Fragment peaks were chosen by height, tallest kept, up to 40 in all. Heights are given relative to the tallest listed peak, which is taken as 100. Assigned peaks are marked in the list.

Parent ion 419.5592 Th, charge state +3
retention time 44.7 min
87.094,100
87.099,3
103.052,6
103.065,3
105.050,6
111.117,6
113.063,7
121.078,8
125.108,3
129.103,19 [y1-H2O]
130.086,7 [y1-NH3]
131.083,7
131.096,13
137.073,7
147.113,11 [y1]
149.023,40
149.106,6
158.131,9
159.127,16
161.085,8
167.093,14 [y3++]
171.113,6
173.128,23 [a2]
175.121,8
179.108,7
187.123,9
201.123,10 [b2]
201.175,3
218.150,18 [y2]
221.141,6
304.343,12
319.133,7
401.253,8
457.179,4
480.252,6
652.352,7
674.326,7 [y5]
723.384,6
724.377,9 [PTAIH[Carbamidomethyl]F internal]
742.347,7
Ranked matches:
* LSPTAIH[Carbamidomethyl]FDAK - weak, 55%
* LSPTAIHFD[Carbamidomethyl]AK - very weak, 10%
These differ only in where the modification sits.

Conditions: Species: Anopheles gambiae str. PEST. The study asks which steroid hormones control female post-mating biology in Anopheles gambiae and identifies a male-specific ecdysteroid (3D20E) and its activating phosphatase. For proteomics, 15N-labelled virgin females were mated to unlabelled males, and female atria were collected at 3, 12 and 24 hours post-mating, alongside virgin atria and virgin male accessory glands, to identify male ejaculate proteins. Soluble (supernatant) and insoluble (pellet) fractions were analysed separately. The proteins underwent trypsin digestion. Acquired on Q Exactive HF with HCD.